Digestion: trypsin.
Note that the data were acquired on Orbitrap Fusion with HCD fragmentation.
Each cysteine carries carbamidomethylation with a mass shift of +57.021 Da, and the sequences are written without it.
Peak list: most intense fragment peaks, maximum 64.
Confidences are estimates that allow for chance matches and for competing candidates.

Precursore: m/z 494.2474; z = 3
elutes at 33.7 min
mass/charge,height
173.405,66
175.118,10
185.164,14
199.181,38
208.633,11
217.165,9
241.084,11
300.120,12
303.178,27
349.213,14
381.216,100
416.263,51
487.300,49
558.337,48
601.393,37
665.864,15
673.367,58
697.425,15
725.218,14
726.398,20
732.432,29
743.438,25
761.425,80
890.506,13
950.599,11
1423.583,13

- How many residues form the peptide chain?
  Peptide length = 13 residues.

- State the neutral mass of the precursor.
  It is 1479.720 Da, since (m/z − 1.00728) × 3 gives that value.

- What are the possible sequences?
  STEIETFDAALQR (confidence 0.99)

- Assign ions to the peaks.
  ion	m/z
y1	175.118
y2	303.178
y3	416.263
y3²⁺	208.633
y4	487.300
y5	558.337
y6	673.367
b3-H2O	300.120

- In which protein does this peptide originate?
  Peptide deformylase (def, A0A0D8FST1), residues 18 to 30.

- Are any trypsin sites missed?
  Zero missed sites.

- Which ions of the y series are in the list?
  y1, y2, y3, y4, y5 and y6.